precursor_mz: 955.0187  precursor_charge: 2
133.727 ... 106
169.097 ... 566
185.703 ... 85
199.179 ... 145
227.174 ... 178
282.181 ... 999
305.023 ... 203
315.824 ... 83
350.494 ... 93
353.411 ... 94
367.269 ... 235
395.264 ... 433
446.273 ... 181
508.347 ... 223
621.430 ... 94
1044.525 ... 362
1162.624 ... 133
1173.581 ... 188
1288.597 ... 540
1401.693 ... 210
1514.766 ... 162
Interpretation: PALILLDEPTDGIDAVTR (prob. 90%)
Elemental formula: C84H141N21O29 | Calculated mass: 1908.0204 Da | Explained intensity: 85% | Bonds covered: 8 of 17 | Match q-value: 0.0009 | Protein's organism: Bacillus subtilis | Order not shown by the fragments: P1-A2, P9-D14, A15-R18
Peak assignments:
133.727 ... 106 [?]
169.097 ... 566 [b2+]
185.703 ... 85 [?]
199.179 ... 145 [internal-LI-CO]
227.174 ... 178 [internal-LI]
282.181 ... 999 [b3+]
305.023 ... 203 [?]
315.824 ... 83 [?]
350.494 ... 93 [?]
353.411 ... 94 [?]
367.269 ... 235 [a4+]
395.264 ... 433 [b4+]
446.273 ... 181 [y4+]
508.347 ... 223 [b5+]
621.430 ... 94 [b6+]
1044.525 ... 362 [y10+]
1162.624 ... 133 [?]
1173.581 ... 188 [y11+]
1288.597 ... 540 [y12+]
1401.693 ... 210 [y13+]
1514.766 ... 162 [y14+]

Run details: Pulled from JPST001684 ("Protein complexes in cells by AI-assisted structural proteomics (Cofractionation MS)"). The analysed material came from Bacillus subtilis subsp. subtilis str. 168. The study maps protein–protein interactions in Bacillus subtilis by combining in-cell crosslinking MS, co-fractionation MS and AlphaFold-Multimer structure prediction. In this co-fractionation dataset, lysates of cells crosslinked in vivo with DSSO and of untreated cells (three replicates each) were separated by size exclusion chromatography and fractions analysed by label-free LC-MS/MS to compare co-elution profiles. The peptides come from proteins digested with trypsin. Instrument for these spectra: Q Exactive.